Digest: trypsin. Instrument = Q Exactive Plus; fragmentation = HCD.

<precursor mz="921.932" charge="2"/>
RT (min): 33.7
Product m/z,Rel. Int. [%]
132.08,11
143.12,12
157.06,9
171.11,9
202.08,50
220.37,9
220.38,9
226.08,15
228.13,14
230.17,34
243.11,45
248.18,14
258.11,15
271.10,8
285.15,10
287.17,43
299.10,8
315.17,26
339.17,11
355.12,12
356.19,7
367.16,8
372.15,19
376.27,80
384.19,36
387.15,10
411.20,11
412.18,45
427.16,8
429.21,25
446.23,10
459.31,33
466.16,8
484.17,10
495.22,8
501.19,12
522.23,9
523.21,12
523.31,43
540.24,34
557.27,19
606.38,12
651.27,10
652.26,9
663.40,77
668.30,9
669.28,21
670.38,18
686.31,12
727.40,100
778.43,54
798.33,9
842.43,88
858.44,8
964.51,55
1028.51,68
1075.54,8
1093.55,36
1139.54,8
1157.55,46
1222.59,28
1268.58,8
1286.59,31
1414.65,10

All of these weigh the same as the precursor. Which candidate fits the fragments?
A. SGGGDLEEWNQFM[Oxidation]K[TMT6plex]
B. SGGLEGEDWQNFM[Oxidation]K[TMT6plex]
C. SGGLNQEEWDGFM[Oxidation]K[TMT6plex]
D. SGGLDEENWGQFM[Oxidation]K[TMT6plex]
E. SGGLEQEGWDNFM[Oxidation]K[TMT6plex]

Candidate C. Count of matched b and y ions: 4 for A, 5 for B, 14 for C, 5 for D and 5 for E.

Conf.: very strong, 99%
Labelled peaks: 727.40: y4; 842.43: y5; 376.27: y1; 663.40: y4-CH4SO; 1028.51: y6; 964.51: y6-CH4SO; 778.43: y5-CH4SO; 202.08: b3; 1157.55: y7; 412.18: b5-NH3; 243.11: int(NQ); 523.31: y2; 287.17: a4; 1093.55: y7-CH4SO; 540.24: b6-NH3; 230.17: cleaved tag; 459.31: y2-CH4SO; 1286.59: y8; 1222.59: y8-CH4SO; 315.17: b4; 429.21: b5; 669.28: b7-NH3; 372.15: int(NQE); 557.27: b6; 670.38: y3; 258.11: int(QE); 228.13: int(LN); 686.31: b7; 606.38: y3-CH4SO; 501.19: int(NQEE); 143.12: int(GL-CO); 411.20: b5-H2O; 387.15: int(QEE); 1414.65: y9; 285.15: int(GLN); 668.30: b7-H2O; 171.11: int(GL); 798.33: b8-NH3; 1268.58: y8-H2O; 1139.54: y7-H2O; 356.19: int(LNQ)